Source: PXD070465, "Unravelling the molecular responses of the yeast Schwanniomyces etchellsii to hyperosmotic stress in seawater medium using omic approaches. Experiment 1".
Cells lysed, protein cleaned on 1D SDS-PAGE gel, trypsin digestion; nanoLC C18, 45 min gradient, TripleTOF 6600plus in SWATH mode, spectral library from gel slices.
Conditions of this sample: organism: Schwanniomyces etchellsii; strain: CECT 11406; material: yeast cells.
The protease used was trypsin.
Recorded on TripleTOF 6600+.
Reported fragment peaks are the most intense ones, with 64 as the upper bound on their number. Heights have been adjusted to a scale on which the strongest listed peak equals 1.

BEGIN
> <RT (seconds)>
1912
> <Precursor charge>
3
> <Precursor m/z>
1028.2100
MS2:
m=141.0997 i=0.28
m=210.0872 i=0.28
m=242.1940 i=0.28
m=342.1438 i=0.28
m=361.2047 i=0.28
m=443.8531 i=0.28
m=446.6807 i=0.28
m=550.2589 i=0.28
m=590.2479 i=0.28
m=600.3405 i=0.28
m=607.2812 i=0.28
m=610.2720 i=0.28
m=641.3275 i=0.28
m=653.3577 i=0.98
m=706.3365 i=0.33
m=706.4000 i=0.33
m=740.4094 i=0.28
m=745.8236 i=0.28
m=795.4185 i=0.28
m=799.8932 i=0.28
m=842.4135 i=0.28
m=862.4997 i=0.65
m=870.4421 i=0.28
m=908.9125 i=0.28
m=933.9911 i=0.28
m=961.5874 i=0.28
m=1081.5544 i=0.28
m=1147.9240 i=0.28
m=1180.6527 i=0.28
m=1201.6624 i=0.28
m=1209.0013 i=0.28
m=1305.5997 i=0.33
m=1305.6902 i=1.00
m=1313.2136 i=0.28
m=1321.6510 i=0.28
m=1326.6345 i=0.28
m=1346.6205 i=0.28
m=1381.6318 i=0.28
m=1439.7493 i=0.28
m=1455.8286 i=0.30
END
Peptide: ENNVAWKQEVQLGAPIPQAFYVSPLQR
Estimated confidence: 60%
Interpreted peaks: 550.2589 = b(9)²⁺; 600.3405 = y(5); 607.2812 = int. PQAFY; 653.3577 = y(11)²⁺; 842.4135 = b(7); 1305.6902 = y(11); 1326.6345 = b(11); 1439.7493 = b(12)